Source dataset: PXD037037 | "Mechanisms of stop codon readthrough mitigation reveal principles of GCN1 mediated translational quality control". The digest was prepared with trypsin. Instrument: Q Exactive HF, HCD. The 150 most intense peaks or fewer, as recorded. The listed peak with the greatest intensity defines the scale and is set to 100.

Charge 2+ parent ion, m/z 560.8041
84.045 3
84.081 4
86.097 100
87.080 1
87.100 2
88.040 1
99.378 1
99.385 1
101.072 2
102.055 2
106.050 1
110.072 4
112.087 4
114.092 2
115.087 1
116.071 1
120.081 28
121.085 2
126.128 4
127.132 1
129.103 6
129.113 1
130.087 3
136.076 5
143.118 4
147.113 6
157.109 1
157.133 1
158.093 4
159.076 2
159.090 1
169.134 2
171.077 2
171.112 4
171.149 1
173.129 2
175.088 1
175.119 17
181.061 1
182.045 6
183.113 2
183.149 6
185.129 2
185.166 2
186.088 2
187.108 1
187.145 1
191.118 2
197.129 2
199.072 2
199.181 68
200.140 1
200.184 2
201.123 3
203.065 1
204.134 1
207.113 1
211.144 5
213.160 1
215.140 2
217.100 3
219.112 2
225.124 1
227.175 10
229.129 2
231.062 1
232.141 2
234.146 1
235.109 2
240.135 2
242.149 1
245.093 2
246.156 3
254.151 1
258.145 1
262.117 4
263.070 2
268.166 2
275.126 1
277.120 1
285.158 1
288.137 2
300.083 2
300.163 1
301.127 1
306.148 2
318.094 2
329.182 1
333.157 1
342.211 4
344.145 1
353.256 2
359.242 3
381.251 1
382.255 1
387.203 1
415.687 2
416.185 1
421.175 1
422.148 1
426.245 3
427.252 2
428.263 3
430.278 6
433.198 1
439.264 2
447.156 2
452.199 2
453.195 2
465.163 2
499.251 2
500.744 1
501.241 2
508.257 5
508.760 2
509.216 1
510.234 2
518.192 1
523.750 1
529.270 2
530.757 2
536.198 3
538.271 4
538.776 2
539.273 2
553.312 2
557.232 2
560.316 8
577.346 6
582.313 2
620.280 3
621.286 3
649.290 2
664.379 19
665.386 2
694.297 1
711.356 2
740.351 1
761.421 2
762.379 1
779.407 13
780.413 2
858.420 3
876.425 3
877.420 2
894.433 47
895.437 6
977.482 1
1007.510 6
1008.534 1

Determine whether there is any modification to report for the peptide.
No, none to report.

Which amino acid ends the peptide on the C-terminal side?
R, that is, arginine.

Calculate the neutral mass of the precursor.
The m/z less the proton mass (1.00728), all multiplied by 2, is 1119.594 Da.

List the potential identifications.
LIDDSFALAR (99%)

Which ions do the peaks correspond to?
L/I immonium = 86.097 | L/I immonium isotope = 87.100 | D immonium = 88.040 | R-NH3 immonium = 112.087 | F immonium = 120.081 | F immonium isotope = 121.085 | R immonium = 129.113 | y1-H2O = 157.109 | int AL-CO = 157.133 | y1-NH3 = 158.093 | y1 = 175.119 | int AL = 185.129 | int FA-CO = 191.118 | a2 = 199.181 | a2 isotope = 200.184 | int DS = 203.065 | int SF-CO = 207.113 | int FA = 219.112 | b2 = 227.175 | y2-NH3 = 229.129 | int DD = 231.062 | int SF = 235.109 | y2 = 246.156 | int DDS-H2O = 300.083 | int DDS = 318.094 | y3-NH3 = 342.211 | int IDD = 344.145 | y3 = 359.242 | int DSFA = 421.175 | y4 = 430.278 | int DDSF = 465.163 | y5 = 577.346 | y6 = 664.379 | y6 isotope = 665.386 | y7 = 779.407 | y7 isotope = 780.413 | y8-H2O = 876.425 | y8 = 894.433 | y8 isotope = 895.437 | y9 = 1007.510

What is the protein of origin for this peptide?
Aminopeptidase (anp-1, Q22317, Caenorhabditis elegans), residues 673 to 682.

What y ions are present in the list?
y1, y2, y3, y4, y5, y6, y7, y8 and y9.

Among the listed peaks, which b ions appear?
b2.

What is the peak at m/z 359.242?
What appears at m/z 359.242 is y3, namely the last 3 residues (LAR), charge 1+.